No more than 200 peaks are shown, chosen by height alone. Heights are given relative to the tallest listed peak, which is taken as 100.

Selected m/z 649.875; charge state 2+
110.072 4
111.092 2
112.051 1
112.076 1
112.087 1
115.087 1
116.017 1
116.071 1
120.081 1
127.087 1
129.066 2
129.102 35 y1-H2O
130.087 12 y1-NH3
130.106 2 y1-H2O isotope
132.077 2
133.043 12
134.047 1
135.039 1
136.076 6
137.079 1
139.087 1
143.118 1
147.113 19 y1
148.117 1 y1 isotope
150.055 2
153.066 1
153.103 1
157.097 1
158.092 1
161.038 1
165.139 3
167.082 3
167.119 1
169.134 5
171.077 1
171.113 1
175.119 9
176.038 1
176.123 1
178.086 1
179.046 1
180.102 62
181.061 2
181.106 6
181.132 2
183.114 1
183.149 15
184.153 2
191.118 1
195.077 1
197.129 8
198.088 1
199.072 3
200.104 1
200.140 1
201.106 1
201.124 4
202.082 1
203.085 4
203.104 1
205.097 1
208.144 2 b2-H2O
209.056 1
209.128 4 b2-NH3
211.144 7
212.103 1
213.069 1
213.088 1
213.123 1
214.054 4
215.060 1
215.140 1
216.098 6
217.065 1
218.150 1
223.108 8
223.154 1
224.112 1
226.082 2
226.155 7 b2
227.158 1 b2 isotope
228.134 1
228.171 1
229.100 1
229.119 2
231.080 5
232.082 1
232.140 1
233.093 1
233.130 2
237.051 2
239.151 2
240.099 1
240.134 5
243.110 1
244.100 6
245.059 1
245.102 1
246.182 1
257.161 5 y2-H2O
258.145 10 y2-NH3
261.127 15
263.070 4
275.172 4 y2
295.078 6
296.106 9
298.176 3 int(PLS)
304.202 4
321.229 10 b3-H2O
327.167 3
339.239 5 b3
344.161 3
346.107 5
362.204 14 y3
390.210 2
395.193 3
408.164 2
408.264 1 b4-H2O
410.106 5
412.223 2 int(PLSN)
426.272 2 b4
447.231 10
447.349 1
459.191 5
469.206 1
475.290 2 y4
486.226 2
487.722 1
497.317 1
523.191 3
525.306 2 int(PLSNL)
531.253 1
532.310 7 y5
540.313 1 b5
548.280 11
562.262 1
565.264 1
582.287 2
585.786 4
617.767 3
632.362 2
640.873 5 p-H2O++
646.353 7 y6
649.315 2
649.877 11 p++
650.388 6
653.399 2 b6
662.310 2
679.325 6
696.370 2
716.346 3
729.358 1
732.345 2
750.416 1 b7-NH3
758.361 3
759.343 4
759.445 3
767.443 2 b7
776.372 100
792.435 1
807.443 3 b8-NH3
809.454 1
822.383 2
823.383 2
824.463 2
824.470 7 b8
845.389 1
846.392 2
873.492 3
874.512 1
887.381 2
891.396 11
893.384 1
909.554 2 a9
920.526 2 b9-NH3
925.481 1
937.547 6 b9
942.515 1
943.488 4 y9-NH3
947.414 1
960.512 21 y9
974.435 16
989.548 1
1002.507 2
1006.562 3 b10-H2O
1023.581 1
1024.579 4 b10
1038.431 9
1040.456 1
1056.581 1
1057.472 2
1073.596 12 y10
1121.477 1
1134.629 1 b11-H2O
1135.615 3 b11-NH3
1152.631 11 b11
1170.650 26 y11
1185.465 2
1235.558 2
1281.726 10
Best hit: KPLSNLNGLSQK
Estimated confidence: 99%
Elemental formula: C56H99N17O18; Share of listed intensity explained: 33%; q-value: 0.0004; Observed mass: 1297.735 Da; Order taken from the database: none

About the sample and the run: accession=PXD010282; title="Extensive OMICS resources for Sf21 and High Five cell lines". The study covers Spodoptera frugiperda and Trichoplusia ni. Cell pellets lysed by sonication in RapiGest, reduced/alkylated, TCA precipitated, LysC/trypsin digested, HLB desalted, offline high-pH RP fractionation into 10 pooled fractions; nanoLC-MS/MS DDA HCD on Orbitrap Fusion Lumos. Recorded for this sample: strain: Sf21; material: cells; extract: tryptic peptides, high pH reversed-phase prefractionated; method: MaxQuant Andromeda peak list, HCD FTMS. Protease for the digest: trypsin. Fragment peaks have been charge-reduced to 1+ wherever their charge could be determined.